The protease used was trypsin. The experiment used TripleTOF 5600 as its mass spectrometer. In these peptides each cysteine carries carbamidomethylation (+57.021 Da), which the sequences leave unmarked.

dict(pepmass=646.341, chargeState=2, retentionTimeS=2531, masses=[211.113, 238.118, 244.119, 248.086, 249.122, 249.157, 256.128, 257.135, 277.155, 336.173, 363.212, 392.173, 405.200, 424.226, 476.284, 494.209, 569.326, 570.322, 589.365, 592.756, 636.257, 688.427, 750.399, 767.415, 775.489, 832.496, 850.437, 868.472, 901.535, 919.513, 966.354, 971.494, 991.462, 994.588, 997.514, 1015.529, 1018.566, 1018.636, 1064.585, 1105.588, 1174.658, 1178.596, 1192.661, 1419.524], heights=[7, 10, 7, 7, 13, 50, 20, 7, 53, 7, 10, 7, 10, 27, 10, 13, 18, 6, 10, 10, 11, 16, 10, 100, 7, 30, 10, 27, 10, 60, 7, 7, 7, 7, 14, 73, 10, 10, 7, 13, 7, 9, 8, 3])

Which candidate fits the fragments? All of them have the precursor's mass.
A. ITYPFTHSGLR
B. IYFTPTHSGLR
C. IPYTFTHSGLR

B

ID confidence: high
Fragment assignments: y5 569.326, y7 767.415, y8 868.472, y9 1015.529, y10 1178.596, b2 277.155, b3 424.226, y7-NH3 750.399, y8-H2O 850.437, y9-H2O 997.514, a2 249.157, internal-FT 249.122